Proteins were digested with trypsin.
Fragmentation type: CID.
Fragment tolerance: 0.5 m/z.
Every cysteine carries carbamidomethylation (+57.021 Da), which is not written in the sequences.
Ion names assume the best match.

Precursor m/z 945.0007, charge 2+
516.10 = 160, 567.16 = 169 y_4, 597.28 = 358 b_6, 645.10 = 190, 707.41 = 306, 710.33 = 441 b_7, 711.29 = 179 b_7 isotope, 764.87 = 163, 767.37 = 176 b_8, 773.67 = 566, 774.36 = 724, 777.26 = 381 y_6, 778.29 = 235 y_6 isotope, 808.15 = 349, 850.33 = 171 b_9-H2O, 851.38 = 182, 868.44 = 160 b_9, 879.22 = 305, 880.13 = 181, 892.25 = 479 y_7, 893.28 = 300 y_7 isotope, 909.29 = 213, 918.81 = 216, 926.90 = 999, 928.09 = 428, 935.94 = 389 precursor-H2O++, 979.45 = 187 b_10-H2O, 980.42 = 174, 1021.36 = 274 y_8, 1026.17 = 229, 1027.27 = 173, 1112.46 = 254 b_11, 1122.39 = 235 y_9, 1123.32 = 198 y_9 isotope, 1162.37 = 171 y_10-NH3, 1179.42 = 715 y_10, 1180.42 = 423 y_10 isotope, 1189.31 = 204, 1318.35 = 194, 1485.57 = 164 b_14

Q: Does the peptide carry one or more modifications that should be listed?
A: No reportable modification.

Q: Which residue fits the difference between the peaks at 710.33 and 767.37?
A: The observed gap, 57.04, agrees with the residue mass of glycine (G), 57.02.

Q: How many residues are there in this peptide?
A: Peptide length = 17 residues.

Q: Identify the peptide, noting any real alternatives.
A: IVIEAALGTEDPLYQEK
Conf.: 0.99
Competing matches: -

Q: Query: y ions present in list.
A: y4, y6, y7, y8, y9 and y10.

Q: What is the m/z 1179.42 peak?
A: m/z 1179.42 is due to y_10, that is, the last 10 residues (GTEDPLYQEK), charge 1+.

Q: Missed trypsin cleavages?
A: Count: 0.